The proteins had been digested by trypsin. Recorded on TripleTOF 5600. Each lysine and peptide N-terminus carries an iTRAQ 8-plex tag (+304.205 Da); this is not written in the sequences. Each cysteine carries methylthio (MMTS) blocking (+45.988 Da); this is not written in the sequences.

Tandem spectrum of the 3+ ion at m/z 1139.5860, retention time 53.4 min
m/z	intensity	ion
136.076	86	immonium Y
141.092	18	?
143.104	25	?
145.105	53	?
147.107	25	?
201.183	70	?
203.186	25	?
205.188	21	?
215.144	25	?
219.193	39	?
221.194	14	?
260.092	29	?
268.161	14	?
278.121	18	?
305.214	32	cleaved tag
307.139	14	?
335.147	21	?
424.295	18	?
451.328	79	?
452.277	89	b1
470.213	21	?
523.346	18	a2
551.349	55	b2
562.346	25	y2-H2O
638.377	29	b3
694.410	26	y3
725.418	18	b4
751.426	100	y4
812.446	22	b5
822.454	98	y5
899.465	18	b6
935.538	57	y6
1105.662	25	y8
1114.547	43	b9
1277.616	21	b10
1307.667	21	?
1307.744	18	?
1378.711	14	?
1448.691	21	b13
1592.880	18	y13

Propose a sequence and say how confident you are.
FVSSSSSGAYGGGYGGVLTASDGLLAGNEK (confidence 0.99)

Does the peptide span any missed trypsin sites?
No, none.

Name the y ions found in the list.
y3, y4, y5, y6, y8 and y13.

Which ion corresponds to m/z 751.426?
The signal at m/z 751.426 is annotated y4: the last 4 residues (GNEK), charge 1+.

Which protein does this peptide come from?
Keratin, type I cytoskeletal 19 (KRT19, P08727), residues 52 to 81.